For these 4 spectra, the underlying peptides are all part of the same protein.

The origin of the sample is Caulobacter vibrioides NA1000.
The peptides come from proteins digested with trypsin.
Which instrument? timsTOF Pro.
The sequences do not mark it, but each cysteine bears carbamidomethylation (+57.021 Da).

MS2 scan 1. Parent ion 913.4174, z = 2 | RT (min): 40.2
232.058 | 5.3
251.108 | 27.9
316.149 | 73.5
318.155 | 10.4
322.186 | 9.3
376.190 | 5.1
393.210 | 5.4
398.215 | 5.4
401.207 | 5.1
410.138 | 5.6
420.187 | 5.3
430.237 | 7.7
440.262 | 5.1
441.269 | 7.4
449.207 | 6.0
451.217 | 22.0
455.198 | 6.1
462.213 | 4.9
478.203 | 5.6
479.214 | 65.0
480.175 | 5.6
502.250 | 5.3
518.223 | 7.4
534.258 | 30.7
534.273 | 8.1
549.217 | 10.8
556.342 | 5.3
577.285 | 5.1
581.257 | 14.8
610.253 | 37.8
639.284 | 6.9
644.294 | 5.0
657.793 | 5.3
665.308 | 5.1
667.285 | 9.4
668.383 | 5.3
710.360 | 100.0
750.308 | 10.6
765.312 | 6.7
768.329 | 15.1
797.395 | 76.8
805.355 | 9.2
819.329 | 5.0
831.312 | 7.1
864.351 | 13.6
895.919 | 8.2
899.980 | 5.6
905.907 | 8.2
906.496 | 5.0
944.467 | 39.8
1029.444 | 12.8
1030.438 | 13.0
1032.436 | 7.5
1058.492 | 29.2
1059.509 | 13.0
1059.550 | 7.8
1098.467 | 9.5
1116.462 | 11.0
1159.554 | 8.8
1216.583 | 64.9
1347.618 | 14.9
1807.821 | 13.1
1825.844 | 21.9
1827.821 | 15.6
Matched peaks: 316.149 -> b3, 322.186 -> y2, 410.138 -> internal DYM, 420.187 -> internal GTNF, 451.217 -> a4, 479.214 -> b4, 610.253 -> b5, 639.284 -> a6, 665.308 -> y11-18^2, 667.285 -> b6, 710.360 -> y5, 750.308 -> b7-18, 768.329 -> b7, 797.395 -> y6, 864.351 -> b8-18, 944.467 -> y7, 1029.444 -> b9, 1058.492 -> y8, 1098.467 -> b10-18, 1116.462 -> b10, 1159.554 -> y9, 1216.583 -> y10, 1347.618 -> y11
Possible identities:
* SLDYMGTNFSPYQFR (confident, 99%)

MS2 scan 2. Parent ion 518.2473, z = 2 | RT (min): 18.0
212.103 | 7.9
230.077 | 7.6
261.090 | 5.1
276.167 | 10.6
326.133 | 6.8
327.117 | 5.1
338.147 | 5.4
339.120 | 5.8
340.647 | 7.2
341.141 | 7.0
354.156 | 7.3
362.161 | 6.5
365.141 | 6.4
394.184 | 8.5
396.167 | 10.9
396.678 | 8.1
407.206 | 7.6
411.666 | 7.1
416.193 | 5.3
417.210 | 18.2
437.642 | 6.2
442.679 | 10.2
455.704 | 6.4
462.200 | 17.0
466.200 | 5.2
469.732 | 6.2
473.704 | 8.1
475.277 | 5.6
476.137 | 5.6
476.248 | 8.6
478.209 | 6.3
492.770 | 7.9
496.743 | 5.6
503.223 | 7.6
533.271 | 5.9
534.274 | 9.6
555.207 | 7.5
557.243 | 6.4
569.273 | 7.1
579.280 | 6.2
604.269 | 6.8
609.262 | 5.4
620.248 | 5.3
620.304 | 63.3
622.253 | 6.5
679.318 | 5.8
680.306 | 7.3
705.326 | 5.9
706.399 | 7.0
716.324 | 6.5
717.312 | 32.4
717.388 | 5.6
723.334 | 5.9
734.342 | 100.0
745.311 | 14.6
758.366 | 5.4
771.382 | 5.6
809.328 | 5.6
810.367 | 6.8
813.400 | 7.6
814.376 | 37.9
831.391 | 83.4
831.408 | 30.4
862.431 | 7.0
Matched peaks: 212.103 -> internal PN, 276.167 -> y2, 416.193 -> b4, 476.248 -> y4, 503.223 -> b5, 533.271 -> y5, 620.304 -> y6, 716.324 -> y7-18, 717.312 -> y7-17, 734.342 -> y7, 813.400 -> y8-18, 814.376 -> y8-17, 831.391 -> y8
Possible identities:
* GFPNSGAETR (confident, 99%)

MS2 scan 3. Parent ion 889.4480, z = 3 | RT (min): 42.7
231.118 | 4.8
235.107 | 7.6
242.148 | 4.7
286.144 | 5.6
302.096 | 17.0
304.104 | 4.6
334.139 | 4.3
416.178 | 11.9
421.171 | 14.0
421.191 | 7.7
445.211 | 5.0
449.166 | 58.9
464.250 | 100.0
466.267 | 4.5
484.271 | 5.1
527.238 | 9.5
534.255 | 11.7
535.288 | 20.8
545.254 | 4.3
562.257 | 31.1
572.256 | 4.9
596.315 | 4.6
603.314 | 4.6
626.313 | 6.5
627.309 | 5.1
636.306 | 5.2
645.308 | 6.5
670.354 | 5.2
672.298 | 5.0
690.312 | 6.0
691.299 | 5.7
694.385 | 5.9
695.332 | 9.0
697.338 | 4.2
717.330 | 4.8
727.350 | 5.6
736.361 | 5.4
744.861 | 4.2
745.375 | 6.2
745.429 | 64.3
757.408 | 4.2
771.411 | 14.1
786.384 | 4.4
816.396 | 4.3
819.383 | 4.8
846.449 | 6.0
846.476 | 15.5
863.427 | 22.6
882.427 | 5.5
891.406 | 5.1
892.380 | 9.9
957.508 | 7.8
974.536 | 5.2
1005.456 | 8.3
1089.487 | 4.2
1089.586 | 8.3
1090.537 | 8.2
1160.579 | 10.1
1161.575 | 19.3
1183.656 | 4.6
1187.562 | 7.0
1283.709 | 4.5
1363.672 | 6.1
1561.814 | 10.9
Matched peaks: 302.096 -> b3, 334.139 -> internal ADF, 416.178 -> internal ADQT, 421.171 -> a4, 449.166 -> b4, 464.250 -> y4, 534.255 -> a5, 535.288 -> y5, 562.257 -> b5, 672.298 -> b6-18, 690.312 -> b6, 745.429 -> y7, 846.476 -> y8, 892.380 -> b8, 957.508 -> y9-17, 974.536 -> y9, 1005.456 -> b9, 1089.487 -> b10-17, 1160.579 -> y11, 1187.562 -> b11-18
Possible identities:
* DADFIQSDITVTTVADQTPIAPGYK (confident, 99%)

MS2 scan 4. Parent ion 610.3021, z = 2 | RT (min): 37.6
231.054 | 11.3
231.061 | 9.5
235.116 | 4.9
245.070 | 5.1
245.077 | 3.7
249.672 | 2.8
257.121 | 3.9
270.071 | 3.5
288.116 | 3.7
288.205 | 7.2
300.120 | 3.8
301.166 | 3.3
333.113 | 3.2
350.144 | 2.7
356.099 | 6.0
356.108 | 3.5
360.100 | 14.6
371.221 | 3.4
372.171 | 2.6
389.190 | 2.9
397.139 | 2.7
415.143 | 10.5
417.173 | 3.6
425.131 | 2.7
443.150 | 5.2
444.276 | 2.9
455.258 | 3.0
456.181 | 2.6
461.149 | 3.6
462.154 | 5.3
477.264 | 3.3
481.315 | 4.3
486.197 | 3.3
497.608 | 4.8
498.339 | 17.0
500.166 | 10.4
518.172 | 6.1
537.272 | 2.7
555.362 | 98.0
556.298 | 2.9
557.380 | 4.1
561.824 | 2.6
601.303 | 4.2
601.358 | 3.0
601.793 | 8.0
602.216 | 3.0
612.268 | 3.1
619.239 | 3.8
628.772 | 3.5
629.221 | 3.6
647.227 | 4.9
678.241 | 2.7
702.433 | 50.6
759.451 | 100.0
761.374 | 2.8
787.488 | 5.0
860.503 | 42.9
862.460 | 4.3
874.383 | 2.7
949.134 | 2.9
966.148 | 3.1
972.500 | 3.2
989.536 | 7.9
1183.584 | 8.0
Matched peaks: 231.061 -> b2, 245.077 -> internal DE, 288.116 -> internal ETG, 288.205 -> y2, 360.100 -> b3, 443.150 -> b4-18, 461.149 -> b4, 481.315 -> y4-17, 498.339 -> y4, 500.166 -> b5-18, 518.172 -> b5, 555.362 -> y5, 601.303 -> precursor-18^2, 601.793 -> precursor-17^2, 647.227 -> b6-18, 702.433 -> y6, 759.451 -> y7, 860.503 -> y8, 972.500 -> y9-17, 989.536 -> y9
Possible identities:
* DDETGFGPILR (confident, 99%)

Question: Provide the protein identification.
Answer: Aminopeptidase N (CCNA_03680, A0A0H3CCT8).

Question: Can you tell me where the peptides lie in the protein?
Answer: DDETGFGPILR (81-91), GFPNSGAETR (715-724), DADFIQSDITVTTVADQTPIAPGYK (783-807), SLDYMGTNFSPYQFR (872-886).

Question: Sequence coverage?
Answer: Together they cover 61 out of 1195 residues (5%).